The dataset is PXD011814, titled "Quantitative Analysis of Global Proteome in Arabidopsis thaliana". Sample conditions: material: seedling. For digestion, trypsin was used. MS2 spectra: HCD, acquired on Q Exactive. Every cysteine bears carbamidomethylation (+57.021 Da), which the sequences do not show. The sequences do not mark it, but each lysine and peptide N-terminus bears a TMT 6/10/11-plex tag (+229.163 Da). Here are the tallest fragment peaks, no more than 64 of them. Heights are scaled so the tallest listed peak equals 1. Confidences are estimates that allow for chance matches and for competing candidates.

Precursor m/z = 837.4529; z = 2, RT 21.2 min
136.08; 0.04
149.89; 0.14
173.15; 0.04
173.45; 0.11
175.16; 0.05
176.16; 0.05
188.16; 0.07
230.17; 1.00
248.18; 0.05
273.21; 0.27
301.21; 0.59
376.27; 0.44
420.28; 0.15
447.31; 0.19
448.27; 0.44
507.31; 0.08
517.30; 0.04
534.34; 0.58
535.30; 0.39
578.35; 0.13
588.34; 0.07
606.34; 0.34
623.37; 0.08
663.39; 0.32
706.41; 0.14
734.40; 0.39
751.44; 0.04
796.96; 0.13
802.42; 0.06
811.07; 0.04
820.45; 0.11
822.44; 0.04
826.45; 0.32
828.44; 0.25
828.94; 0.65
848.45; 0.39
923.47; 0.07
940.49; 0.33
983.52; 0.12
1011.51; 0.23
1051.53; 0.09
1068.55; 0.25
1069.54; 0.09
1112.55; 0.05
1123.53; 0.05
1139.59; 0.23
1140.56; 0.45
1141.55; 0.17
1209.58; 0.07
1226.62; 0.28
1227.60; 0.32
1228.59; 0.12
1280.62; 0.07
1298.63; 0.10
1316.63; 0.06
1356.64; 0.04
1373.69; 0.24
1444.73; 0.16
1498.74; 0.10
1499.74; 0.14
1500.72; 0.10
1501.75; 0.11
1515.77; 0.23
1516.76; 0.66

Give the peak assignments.
376.27 (y1 +K), 447.31 (y2 +A), 534.34 (y3 +S), 663.39 (y4 +E), 826.45 (y5 +Y), 940.49 (y6 +N), 1068.55 (y7 +Q), 1139.59 (y8 +A), 1226.62 (y9 +S), 1373.69 (y10 +F), 301.21 (b1 +A), 448.27 (b2 +F), 535.30 (b3 +S), 606.34 (b4 +A), 734.40 (b5 +Q), 848.45 (b6 +N), 1011.51 (b7 +Y), 1140.56 (b8 +E), 1298.63 (b10 +SA), 923.47 (y6-NH3), 1051.53 (y7-NH3), 517.30 (b3-H2O), 588.34 (b4-H2O), 1123.53 (b8-NH3), 1209.58 (b9-H2O), 1280.62 (b10-H2O), 273.21 (a1), 420.28 (a2), 507.31 (a3), 578.35 (a4), 706.41 (a5), 820.45 (a6), 1112.55 (a8), 828.44 (parent-H2O++), 828.94 (parent-NH3++), 136.08 (imm(Y)), 230.17 (tag ion)

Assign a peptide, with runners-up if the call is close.
AFSAQNYESAK (good)